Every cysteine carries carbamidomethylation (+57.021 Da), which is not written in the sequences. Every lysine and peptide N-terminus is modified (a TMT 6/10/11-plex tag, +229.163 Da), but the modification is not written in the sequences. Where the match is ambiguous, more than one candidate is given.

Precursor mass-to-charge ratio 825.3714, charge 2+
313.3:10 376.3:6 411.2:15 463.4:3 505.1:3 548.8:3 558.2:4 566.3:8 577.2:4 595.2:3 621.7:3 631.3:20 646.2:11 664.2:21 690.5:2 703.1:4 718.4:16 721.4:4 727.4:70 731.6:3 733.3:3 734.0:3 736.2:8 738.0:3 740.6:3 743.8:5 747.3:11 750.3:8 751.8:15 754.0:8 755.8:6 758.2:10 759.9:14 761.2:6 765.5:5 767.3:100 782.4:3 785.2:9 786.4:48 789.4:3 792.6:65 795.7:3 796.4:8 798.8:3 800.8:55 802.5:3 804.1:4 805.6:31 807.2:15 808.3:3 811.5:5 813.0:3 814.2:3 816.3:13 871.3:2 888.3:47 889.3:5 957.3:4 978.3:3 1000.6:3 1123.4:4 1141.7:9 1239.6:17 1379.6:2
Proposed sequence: T[Phospho]PSS[Phospho]PCPASK
Assignment confidence: probable, 95%
Alternative assignments: T[Phospho]PS[Phospho]SPCPASK [outside chance, 5%]
The fragments leave the site open.
PTMs: phosphorylation on T1 and phosphorylation on S4
Elemental formula: C58[13C]8H112N14[15N]2O26P2S
Calculated monoisotopic mass: 1648.7339 Da
Precursor mass error: -3.4 ppm
Intensity explained: 22%
Cleavages seen: 6 of 9
Precursor neutral mass: 1648.728 Da
Peak labels (first sequence): y6 = 888.3, b4-H3PO4 = 664.2, y4 = 631.3, y9 = 1239.6, b1 = 411.2, p-H2O^2+ = 816.3, y9-H3PO4 = 1141.7, b5-H3PO4 = 761.2, y1 = 376.3, y6 13C = 889.3, y7-H3PO4 = 957.3, b3-H2O = 577.2, b3 = 595.2, y2 = 463.4

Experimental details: Species of origin: Homo sapiens. Proteins were proteolysed with trypsin. Recorded with CID fragmentation (instrument: Orbitrap Fusion Lumos). Fragment tolerance: 0.5 m/z.